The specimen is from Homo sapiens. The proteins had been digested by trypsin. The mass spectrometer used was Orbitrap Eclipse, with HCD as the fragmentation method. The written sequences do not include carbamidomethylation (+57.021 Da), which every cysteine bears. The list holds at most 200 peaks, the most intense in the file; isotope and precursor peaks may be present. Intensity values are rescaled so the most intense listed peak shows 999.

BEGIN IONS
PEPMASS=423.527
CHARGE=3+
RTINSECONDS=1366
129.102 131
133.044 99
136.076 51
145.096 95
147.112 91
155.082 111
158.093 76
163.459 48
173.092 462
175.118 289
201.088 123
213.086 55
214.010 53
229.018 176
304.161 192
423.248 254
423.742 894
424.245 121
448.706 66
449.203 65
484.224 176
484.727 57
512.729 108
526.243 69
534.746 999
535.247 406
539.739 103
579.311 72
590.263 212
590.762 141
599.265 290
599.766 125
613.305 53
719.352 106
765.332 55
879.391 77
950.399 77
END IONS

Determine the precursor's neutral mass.
1267.559 Da, obtained as 3 × (m/z − 1.00728).

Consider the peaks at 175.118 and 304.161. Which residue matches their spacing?
Observed difference: 129.043. Matching residue: glutamate (E). Residue mass: 129.043.

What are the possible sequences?
AETACFREER
Confidence in the match: very high, 99%
Competing matches: none

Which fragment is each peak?
175.118,y1
304.161,y2
448.706,y6++
484.224,y7++
534.746,y8++
599.265,y9++
201.088,b2
158.093,y1-NH3
719.352,y5-NH3
879.391,y6-NH3
950.399,y7-NH3
526.243,y8-NH3++
590.263,y9-H2O++
173.092,a2
535.247,internal ACFR
133.044,imm C(cam)
449.203,y6++ M+1
484.727,y7++ M+1
590.762,y9-H2O++ M+1
599.766,y9++ M+1

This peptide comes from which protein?
Serine/threonine-protein kinase MRCK alpha (CDC42BPA, Q5VT25), residues 117 to 126 (shared; other genes: 2).